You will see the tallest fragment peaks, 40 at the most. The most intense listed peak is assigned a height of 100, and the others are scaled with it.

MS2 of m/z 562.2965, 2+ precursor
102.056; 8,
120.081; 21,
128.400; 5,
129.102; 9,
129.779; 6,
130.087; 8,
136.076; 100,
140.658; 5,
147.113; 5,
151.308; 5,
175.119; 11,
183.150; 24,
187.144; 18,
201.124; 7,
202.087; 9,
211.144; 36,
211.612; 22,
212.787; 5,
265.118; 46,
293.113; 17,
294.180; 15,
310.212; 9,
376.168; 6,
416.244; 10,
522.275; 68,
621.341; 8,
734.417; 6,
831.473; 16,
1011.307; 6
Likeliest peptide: YEPLVPMFK
Match confidence: confident
Theoretical neutral mass: 1122.5784 Da; Backbone bonds with an ion: 6 of 8; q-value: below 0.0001; Source protein: Ribonuclease R (rnr, O32231); Organism: Bacillus subtilis
Fragment ions: y1 147.113 | y2 294.180 | y4 522.275 | y5 621.341 | y6 734.417 | y7 831.473 | y7^2 416.244 | b2 293.113 | y1-18 129.102 | y1-17 130.087 | a2 265.118 | int(PL-28) 183.150 | int(PL) 211.144 | int(PLV) 310.212 | int(PMF) 376.168 | E immonium 102.056 | F immonium 120.081 | Y immonium 136.076

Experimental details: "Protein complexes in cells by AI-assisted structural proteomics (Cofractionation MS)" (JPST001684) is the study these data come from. Species of origin: Bacillus subtilis subsp. subtilis str. 168. Sample conditions: strain: 168. Proteins were cut into peptides with trypsin. The measurements were made on Q Exactive.